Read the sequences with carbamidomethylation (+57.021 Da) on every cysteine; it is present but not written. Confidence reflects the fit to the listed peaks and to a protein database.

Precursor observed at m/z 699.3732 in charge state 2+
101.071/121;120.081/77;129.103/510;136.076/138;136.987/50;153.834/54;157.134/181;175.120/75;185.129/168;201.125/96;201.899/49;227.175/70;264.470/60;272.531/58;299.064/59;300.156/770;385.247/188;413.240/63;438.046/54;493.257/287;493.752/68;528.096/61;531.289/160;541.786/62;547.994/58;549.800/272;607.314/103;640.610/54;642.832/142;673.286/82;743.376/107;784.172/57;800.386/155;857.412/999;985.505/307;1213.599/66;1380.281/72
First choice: IADIKGGPDEGLGR
Reliability: secure
Elemental formula: C59H100N18O21
Monoisotopic mass: 1396.7310 Da
Intensity explained: 67%
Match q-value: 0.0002
Order not fixed by the main ion series: P8-D9, E10-G13
Peak assignments: 157.134 [a2], 175.120 [y1], 185.129 [b2], 300.156 [b3], 385.247 [a4], 413.240 [b4], 493.257 [y10^2], 531.289 [y5], 549.800 [y11^2], 607.314 [y12^2], 642.832 [y13^2], 743.376 [y7], 800.386 [y8], 857.412 [y9], 985.505 [y10]

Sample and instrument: Taxonomy: Marchantia polymorpha. Proteins were subjected to digestion with trypsin. Spectra were acquired by HCD fragmentation; the instrument was Q Exactive.